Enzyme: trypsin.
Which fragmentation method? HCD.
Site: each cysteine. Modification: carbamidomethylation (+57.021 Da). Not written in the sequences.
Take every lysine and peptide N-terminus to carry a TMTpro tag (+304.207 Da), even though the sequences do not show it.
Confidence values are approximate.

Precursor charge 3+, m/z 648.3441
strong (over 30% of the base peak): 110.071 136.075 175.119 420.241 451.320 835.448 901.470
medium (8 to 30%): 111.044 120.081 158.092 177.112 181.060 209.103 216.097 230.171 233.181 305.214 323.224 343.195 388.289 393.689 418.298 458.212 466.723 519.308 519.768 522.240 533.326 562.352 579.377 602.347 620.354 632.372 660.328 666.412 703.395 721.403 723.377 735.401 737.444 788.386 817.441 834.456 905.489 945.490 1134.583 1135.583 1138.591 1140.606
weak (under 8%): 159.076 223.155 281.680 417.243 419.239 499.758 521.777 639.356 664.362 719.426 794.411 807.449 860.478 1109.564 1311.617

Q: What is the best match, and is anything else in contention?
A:
1. DVLSN[Deamidated]AHIQNELER (confidence 99%)

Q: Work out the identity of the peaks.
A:
110.071 → immonium H
158.092 → y1-NH3
175.119 → y1
305.214 → whole tag
417.243 → y3
420.241 → b1
519.308 → b2
519.768 → y8 2+
521.777 → b7 2+
660.328 → y5
719.426 → b4
788.386 → y6
834.456 → b5
901.470 → y7
905.489 → b6
1109.564 → y9
1138.591 → b8-NH3
1311.617 → y11

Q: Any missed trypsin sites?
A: None were missed.

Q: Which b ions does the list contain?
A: b1, b2, b4, b5, b6 and b7.

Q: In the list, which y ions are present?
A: y1, y3, y5, y6, y7, y8, y9 and y11.